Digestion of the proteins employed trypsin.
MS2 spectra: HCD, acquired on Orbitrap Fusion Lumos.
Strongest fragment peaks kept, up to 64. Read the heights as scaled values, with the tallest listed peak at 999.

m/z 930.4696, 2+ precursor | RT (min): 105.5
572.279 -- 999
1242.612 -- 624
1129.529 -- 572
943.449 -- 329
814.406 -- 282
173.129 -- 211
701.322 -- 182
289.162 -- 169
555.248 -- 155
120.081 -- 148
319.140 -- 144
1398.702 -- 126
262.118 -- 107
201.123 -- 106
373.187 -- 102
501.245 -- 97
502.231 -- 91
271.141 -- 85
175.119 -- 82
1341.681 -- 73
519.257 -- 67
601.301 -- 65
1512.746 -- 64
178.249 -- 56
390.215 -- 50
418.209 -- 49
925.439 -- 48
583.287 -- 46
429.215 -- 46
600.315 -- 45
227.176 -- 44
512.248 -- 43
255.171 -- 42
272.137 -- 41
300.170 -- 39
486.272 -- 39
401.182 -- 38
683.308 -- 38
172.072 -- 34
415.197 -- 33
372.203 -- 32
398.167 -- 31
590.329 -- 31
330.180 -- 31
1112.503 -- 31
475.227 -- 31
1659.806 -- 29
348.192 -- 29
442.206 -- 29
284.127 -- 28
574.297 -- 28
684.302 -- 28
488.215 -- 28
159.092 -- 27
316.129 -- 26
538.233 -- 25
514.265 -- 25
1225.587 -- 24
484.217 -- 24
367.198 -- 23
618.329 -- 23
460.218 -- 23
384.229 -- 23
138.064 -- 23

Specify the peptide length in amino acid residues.
Its length is 16 residues.

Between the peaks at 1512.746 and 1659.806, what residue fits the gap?
The distance between the peaks is 147.060, which fits the residue mass of phenylalanine (F), 147.068.

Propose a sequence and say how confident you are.
SIFNGVLWELEPGENR
Certainty: 0.99
Other possibilities: -

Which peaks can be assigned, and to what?
y5 at 572.279, y10 at 1242.612, y9 at 1129.529, y8 at 943.449, y7 at 814.406, a2 at 173.129, y6 at 701.322, y2 at 289.162, y5-17 at 555.248, immonium F at 120.081, int(FNG) at 319.140, y12 at 1398.702, int(FN) at 262.118, b2 at 201.123, b5-18 at 501.245, b5-17 at 502.231, int(NGV) at 271.141, y1 at 175.119, y11 at 1341.681, b5 at 519.257, b6-17 at 601.301, y13 at 1512.746, y3 at 418.209, y8-18 at 925.439, int(LWE) at 429.215, b6-18 at 600.315, y2-17 at 272.137, int(LW) at 300.170, y3-17 at 401.182, y6-18 at 683.308, int(NG) at 172.072, int(PGEN) at 398.167, a6 at 590.329, b3-18 at 330.180, y9-17 at 1112.503, y4 at 475.227, y14 at 1659.806, b3 at 348.192, int(EPG) at 284.127, y6-17 at 684.302, immonium W at 159.092, int(WE) at 316.129, y10-17 at 1225.587, b6 at 618.329